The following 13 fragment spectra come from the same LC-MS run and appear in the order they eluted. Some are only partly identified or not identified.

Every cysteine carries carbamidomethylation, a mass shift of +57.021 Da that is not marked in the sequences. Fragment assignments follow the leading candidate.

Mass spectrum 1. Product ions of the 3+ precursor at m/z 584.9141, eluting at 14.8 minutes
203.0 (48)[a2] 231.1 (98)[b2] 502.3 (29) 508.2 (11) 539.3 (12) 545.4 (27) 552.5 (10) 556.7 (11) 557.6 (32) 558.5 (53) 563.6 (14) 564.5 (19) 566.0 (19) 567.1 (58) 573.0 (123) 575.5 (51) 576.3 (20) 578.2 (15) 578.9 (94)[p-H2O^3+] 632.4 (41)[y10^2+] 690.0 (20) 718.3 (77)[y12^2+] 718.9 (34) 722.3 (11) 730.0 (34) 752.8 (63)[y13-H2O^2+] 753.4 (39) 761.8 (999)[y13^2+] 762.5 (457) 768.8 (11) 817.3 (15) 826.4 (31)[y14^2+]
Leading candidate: TESGDAFHGEQM[+15.9949]HYK 0.90
PTMs: oxidation on M12
Cleavage: one end was not made by the enzyme
Order taken from the database: G4-D5, A6-K15

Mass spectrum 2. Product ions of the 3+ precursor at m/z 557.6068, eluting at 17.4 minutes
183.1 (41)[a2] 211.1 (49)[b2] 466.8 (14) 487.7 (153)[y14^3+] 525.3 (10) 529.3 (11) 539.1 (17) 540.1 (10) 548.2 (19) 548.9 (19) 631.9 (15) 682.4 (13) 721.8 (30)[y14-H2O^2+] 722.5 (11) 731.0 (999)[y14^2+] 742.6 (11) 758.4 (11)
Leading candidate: PLPTGASDSSPCPKEK 0.90
PTMs: only the fixed ones
Order taken from the database: P1-L2, P3-K16

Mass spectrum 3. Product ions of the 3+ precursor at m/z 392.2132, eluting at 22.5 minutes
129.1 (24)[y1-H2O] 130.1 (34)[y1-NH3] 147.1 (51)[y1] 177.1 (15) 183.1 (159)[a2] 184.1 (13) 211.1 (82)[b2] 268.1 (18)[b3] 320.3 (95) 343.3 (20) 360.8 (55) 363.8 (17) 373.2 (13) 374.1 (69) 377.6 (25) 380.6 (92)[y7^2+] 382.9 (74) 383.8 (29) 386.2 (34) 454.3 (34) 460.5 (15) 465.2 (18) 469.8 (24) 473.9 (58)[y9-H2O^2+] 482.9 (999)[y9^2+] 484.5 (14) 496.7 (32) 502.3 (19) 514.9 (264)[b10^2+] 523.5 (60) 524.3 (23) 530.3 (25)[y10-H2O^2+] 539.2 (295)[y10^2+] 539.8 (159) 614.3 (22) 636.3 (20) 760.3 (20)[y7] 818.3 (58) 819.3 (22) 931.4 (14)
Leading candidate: PLGFGSRTPDK 0.99
PTMs: none
Cleavage: one end was not made by the enzyme
Order taken from the database: G5-D10

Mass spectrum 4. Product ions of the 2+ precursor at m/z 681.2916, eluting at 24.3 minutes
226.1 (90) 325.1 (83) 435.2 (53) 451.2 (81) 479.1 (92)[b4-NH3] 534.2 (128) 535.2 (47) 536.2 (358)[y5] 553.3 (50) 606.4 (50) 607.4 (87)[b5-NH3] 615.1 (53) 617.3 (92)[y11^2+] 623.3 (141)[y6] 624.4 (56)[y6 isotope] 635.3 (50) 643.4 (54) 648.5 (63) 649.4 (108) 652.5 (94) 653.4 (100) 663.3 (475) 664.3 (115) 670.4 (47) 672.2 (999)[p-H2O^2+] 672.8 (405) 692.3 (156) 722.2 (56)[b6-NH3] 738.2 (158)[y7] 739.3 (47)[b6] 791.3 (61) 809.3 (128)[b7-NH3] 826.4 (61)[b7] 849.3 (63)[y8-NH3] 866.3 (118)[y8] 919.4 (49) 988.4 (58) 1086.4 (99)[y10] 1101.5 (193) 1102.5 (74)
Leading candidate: QFGYQDSPGPHE 0.99
PTMs: none
Cleavage: one end was not made by the enzyme
Order taken from the database: G3-Y4, P8-E12

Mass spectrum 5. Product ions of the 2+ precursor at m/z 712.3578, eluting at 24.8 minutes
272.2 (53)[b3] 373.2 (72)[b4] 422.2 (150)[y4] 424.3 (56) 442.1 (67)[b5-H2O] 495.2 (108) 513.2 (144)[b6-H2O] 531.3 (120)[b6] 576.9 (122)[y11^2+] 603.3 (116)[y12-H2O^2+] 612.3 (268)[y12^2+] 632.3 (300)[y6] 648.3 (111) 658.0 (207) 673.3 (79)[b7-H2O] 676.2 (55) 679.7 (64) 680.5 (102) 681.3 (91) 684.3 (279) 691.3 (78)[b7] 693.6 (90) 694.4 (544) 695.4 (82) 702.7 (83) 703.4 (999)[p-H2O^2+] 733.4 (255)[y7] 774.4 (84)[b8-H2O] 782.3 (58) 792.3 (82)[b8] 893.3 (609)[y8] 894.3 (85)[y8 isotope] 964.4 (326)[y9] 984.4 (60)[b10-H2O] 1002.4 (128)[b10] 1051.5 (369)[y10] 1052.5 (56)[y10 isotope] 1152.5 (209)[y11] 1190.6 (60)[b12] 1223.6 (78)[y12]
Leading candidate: SLATSACTPISTSK 0.99
PTMs: only the fixed ones
Cleavage: one end was not made by the enzyme
Order taken from the database: S1-L2, P9-I10, S11-T12, S13-K14

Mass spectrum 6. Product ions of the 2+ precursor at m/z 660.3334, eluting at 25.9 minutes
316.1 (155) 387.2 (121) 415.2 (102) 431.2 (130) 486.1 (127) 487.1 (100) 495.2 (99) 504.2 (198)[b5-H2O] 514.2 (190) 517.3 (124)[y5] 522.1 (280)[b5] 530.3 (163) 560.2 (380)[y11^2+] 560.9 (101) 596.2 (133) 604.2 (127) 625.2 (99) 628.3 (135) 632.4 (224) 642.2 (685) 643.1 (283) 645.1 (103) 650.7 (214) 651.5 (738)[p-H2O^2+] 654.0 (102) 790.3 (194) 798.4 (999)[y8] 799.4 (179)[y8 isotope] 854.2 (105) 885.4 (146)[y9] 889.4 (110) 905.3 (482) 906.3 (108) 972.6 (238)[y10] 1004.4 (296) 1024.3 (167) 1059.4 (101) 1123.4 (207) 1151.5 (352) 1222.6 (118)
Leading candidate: AEM[+15.9949]SSPALAAVEK 0.90
PTMs: oxidation on M3
Cleavage: one end was not made by the enzyme
Order taken from the database: A1-E2, P6-L8, A9-K13

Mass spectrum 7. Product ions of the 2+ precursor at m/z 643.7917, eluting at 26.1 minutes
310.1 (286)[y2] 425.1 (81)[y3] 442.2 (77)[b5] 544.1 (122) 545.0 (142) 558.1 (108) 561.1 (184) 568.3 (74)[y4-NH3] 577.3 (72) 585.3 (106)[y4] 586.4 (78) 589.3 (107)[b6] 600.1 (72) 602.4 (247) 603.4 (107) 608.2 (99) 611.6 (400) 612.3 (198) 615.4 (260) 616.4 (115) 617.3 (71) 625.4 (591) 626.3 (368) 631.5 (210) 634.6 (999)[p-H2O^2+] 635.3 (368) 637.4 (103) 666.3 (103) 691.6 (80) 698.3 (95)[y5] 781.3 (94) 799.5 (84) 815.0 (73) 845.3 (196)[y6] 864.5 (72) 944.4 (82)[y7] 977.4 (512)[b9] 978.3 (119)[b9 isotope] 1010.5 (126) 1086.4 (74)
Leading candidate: PGSTVM[+15.9949]LCDYK 0.99
PTMs: oxidation on M6
Cleavage: one end was not made by the enzyme
Order taken from the database: P1-T4, Y10-K11

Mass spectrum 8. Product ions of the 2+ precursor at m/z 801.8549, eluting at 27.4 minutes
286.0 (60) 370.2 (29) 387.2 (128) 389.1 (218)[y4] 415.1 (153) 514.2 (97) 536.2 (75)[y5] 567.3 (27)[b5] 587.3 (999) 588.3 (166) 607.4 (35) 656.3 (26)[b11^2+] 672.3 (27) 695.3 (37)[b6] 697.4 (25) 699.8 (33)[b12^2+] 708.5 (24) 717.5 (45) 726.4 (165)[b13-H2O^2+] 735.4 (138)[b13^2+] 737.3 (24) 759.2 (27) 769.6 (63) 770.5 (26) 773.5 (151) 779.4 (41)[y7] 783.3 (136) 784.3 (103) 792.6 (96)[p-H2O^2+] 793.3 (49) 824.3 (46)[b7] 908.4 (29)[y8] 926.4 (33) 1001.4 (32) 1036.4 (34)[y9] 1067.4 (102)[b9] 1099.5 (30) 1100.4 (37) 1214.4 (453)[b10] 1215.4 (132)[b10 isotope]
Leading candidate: HQSTLQEDQFPSAD 0.99
PTMs: none
Cleavage: one end was not made by the enzyme
Order taken from the database: H1-L5, D8-Q9

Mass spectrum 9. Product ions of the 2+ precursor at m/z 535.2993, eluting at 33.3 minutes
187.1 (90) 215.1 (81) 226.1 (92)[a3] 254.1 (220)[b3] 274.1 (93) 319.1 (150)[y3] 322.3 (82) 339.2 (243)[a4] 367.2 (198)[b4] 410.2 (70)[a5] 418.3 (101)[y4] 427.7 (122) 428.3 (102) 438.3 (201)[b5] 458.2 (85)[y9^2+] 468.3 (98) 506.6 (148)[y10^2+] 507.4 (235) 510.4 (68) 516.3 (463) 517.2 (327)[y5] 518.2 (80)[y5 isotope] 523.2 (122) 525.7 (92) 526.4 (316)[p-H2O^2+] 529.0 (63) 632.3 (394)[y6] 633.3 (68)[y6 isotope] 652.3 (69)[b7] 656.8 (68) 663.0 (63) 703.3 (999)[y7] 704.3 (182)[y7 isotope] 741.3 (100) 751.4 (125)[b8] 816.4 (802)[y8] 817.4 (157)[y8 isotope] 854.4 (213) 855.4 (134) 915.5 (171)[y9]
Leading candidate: GPVLADVVGDK 0.99
PTMs: none
Cleavage: one end was not made by the enzyme
Order taken from the database: G9-K11

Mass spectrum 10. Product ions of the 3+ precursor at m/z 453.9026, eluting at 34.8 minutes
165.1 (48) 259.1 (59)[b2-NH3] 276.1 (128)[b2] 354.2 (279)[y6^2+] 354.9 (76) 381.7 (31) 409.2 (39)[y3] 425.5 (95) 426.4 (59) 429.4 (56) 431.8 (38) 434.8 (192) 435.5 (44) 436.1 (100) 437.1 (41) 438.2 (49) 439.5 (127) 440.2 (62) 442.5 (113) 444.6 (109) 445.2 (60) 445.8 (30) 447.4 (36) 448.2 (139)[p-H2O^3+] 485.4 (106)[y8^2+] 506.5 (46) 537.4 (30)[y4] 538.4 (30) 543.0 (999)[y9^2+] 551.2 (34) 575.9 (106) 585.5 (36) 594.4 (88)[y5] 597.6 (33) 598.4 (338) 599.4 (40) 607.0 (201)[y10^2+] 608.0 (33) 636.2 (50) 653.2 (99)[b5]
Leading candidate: FQDFDIGKVYK 0.99
PTMs: none
Cleavage: one end was not made by the enzyme
Order taken from the database: F4-D5, V9-K11

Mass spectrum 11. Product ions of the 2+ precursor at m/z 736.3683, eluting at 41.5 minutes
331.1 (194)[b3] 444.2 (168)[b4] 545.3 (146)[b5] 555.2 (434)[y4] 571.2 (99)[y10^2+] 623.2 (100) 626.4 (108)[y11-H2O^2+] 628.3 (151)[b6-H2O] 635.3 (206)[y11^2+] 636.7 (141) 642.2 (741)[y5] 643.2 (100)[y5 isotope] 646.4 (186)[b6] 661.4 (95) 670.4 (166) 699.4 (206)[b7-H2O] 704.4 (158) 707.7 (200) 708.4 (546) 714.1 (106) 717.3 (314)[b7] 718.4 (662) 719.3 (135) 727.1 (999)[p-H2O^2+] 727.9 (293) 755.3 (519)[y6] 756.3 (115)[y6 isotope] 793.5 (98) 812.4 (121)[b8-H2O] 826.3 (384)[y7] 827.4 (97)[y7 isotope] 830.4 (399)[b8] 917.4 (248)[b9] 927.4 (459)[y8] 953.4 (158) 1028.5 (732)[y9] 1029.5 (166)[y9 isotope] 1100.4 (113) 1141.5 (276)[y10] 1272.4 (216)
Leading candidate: MAQITTAISCFTK 0.99
PTMs: only the fixed ones
Cleavage: one end was not made by the enzyme
Order taken from the database: M1-A2, C10-K13

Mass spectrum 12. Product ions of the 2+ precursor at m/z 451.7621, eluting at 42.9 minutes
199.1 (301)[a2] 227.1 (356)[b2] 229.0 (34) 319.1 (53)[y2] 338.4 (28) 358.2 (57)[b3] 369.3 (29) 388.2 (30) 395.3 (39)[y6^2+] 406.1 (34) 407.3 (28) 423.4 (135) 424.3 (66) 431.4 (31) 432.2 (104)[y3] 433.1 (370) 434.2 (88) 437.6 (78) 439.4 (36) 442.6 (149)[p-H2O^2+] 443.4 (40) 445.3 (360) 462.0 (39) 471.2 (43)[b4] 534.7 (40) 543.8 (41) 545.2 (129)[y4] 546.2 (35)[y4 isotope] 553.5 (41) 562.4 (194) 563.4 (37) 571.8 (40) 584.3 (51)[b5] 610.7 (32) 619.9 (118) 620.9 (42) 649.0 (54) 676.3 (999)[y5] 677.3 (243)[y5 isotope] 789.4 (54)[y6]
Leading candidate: IIMILYH 0.99
PTMs: none
Cleavage: one end was not made by the enzyme
Order taken from the database: Y6-H7

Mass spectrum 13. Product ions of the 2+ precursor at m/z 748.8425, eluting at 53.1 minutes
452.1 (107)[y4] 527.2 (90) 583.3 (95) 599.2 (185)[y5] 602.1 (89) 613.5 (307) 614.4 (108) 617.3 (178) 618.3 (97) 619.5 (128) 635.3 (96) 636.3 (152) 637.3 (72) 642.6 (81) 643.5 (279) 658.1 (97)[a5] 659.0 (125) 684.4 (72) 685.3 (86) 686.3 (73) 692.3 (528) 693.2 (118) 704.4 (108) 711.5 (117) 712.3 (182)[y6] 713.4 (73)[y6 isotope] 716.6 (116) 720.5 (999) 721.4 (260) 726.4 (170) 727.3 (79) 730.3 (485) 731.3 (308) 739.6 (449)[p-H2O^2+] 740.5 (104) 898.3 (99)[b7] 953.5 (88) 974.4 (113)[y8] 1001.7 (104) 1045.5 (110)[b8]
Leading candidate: DEMFYVLFSM[+15.9949]AK 0.75

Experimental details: Recorded for this sample: run type: standard; material: synthetic tryptic peptide pool. How were the spectra acquired? On Orbitrap Fusion ETD, using CID. Low-resolution MS/MS; allow 0.5 m/z on fragment masses. Sample: chemically synthesised peptides.